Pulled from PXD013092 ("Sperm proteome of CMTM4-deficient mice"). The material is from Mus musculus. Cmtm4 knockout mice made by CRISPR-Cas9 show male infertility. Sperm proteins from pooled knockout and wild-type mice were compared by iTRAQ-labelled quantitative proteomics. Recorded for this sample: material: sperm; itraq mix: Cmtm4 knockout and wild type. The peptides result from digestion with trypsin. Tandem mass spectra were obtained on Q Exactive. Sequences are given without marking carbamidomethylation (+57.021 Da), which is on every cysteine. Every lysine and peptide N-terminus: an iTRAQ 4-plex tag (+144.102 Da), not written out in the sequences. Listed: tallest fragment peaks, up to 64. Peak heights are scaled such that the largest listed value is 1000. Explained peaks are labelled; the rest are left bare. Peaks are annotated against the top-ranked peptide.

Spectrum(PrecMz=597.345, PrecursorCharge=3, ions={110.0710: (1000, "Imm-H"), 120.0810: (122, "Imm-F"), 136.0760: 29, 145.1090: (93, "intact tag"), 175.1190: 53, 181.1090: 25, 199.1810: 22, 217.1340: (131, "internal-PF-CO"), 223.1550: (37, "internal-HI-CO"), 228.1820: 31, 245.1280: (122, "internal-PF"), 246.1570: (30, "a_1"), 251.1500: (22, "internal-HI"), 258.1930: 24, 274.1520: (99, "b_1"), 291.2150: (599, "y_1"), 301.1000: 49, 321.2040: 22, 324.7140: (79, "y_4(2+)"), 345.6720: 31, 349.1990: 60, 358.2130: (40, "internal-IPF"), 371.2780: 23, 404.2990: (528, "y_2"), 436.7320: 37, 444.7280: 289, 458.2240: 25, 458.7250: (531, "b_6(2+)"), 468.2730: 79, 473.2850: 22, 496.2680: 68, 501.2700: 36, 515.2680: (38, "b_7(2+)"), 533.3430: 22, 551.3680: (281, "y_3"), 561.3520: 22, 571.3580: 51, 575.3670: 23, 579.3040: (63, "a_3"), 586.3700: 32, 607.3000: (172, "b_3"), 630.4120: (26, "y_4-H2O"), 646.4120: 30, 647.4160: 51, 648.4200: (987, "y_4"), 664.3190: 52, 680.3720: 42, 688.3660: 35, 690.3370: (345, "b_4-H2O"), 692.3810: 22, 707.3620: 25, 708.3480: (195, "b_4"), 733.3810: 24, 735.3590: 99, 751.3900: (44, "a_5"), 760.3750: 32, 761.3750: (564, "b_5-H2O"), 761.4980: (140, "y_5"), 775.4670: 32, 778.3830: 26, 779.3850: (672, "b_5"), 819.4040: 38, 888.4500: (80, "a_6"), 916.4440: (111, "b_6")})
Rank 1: EWFTAHIIPFLK (0.99)
Formula: C84[13C]6H132N18[15N]2O18
Share of listed intensity explained: 82%
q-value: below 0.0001
Measured neutral mass: 1789.013 Da
Order not shown by the fragments: W2-F3